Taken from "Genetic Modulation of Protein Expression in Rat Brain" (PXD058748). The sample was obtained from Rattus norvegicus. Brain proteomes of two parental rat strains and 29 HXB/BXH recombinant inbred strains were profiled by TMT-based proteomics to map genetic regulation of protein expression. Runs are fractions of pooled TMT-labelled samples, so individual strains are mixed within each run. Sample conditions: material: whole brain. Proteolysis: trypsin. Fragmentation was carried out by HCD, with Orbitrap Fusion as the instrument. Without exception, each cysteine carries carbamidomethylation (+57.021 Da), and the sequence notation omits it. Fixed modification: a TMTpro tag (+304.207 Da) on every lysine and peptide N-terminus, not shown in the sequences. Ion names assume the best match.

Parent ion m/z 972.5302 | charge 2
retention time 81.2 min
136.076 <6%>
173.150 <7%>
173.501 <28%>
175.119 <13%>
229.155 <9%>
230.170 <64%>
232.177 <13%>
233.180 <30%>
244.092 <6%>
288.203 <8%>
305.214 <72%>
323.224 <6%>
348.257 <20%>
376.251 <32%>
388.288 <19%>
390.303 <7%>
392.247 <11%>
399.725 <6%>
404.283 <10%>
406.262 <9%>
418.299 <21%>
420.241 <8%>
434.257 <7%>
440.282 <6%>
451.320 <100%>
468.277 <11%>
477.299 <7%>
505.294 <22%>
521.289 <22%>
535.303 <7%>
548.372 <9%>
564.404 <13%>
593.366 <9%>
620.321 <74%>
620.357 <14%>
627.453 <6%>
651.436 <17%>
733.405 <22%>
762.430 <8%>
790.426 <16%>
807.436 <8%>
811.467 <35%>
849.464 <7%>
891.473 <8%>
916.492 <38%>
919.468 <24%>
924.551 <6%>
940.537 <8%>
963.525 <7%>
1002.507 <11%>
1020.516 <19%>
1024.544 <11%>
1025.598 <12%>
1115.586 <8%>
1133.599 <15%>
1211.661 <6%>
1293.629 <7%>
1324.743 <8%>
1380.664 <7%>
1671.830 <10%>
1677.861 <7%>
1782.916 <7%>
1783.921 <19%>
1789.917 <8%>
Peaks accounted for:
intact tag 305.214
a1 348.257
b1 376.251
y1 451.320
a2 477.299
b2 505.294
y2 564.404
b3 620.321
y3 651.436
b4 733.405
a5 762.430
b5 790.426
y4 811.467
a6 891.473
b6 919.468
y5 924.551
precursor-H2O++ 963.525
b7-H2O 1002.507
b7 1020.516
y6 1025.598
b8-H2O 1115.586
b8 1133.599
y8 1211.661
b9 1293.629
y9 1324.743
b10 1380.664
Top candidate: AEDLGETICSLK, 99%
Formula: C71[13C]14H144N16[15N]4O28S; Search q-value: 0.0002; Protein match: Kinesin-like protein (Kifc2, A0A0G2K857); Organism: Rattus norvegicus; Order not fixed by the main ion series: none